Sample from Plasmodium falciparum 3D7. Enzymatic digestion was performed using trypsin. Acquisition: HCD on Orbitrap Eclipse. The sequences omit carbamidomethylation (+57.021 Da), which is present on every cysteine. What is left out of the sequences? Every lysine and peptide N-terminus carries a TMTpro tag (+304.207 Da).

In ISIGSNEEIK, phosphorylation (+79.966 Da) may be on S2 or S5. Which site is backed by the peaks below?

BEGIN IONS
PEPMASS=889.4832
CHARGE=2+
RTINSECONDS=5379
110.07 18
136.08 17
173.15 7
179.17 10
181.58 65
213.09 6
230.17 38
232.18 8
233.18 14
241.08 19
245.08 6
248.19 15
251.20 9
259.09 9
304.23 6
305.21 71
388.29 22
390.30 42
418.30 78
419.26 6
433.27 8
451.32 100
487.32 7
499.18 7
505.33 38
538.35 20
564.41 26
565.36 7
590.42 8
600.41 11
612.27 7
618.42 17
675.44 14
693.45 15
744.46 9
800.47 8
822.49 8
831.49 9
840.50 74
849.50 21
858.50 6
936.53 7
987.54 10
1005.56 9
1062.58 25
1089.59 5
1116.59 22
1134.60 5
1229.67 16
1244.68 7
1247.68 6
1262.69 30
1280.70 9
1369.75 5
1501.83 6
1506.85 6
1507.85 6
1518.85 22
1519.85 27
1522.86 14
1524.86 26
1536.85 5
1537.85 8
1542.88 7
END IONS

The site is S5, and the peptide is written ISIGS(ph)NEEIK. On the basis of b2 at 505.33 and b3 at 618.42, the site that fits is S5, not S2.

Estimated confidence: confident
Ions assigned: int EE-18 241.08; int EE 259.09; cleaved tag 305.21; a1 390.30; b1 418.30; y1 451.32; b2-18 487.32; b2 505.33; y2 564.41; a3 590.42; b3-18 600.41; b3 618.42; b4 675.44; y3 693.45; b5-98 744.46; y4 822.49; p-98^2 840.50; b6-98 858.50; y5 936.53; b7-98 987.54; y6-98 1005.56; y7-98 1062.58; b8-98 1116.59; b9-98 1229.67; y9-98 1262.69